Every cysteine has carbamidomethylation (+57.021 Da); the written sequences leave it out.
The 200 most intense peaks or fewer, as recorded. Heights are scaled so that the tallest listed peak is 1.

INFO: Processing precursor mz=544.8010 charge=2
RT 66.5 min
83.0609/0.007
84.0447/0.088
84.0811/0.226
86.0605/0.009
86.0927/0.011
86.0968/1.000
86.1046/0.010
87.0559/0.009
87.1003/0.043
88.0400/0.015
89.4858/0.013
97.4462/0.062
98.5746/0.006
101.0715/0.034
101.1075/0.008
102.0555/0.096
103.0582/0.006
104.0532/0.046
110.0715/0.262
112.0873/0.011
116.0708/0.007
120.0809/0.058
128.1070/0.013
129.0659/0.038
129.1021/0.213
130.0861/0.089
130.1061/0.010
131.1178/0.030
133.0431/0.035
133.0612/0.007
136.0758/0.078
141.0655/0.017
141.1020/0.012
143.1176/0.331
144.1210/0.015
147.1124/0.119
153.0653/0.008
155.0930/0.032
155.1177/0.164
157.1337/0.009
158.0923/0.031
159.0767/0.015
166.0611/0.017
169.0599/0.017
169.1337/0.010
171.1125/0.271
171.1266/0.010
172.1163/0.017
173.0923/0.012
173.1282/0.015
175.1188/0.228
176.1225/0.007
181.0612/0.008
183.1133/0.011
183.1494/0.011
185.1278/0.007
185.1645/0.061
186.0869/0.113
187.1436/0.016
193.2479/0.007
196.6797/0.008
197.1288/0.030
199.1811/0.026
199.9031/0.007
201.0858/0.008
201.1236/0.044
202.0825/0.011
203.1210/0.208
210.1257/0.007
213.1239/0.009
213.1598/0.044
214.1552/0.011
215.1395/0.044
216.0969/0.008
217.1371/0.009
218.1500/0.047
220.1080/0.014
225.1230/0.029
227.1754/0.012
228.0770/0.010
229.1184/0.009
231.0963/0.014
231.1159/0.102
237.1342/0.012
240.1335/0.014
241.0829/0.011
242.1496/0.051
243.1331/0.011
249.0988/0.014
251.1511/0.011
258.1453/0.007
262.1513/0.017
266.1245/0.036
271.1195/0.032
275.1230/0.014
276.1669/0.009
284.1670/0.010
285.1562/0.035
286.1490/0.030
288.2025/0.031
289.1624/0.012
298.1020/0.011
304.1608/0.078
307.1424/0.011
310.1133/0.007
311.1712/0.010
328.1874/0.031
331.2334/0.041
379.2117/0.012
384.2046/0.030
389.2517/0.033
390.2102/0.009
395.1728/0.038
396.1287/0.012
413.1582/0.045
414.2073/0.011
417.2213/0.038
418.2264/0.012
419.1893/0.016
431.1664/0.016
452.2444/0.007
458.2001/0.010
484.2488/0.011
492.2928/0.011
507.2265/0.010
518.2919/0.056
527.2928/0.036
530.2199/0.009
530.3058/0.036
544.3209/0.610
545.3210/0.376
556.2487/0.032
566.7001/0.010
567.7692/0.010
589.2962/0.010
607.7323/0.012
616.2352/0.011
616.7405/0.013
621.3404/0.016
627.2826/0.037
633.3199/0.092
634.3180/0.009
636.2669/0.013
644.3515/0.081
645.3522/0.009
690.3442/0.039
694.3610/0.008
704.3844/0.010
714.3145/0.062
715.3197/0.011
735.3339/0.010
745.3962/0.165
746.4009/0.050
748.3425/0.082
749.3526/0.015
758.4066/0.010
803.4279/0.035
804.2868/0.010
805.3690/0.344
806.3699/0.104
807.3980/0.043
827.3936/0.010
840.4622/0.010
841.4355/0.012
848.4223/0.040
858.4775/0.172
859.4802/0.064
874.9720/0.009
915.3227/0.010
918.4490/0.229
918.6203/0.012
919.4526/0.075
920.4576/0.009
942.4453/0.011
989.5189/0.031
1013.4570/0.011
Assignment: VMLTNIQNR
Estimated confidence: fairly high, 90%
Runners-up: nothing close
Molecular formula: C45H81N15O14S
Calculated mass: 1087.5808 Da
Precursor mass error: +6.1 ppm
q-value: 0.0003
Precursor neutral mass: 1087.587 Da
Order taken from the database: none
Marked peaks: 84.0447 (Imm-Q-17), 86.0968 (Imm-L/I), 87.0559 (Imm-N), 87.1003 (Imm-L/I isotope), 101.0715 (Imm-Q), 104.0532 (Imm-M), 112.0873 (Imm-R-17), 158.0923 (y1-17), 175.1188 (y1), 176.1225 (y1 isotope), 203.1210 (a2), 231.1159 (b2), 289.1624 (y2), 417.2213 (y3), 418.2264 (y3 isotope), 530.3058 (y4), 644.3515 (y5), 645.3522 (y5 isotope), 745.3962 (y6), 746.4009 (y6 isotope), 840.4622 (y7-18), 858.4775 (y7), 859.4802 (y7 isotope), 989.5189 (y8)

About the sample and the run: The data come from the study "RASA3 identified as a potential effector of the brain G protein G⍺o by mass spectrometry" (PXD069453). The origin of the sample is Mus musculus. Sample conditions: material: whole brain lysate immunoprecipitate; treatment: anti-Gαo IP, GDP; dose: 100 µM nucleotide; extract: gel plug in-gel tryptic digest. enzyme=trypsin. Instrument = Q Exactive Plus; fragmentation = HCD.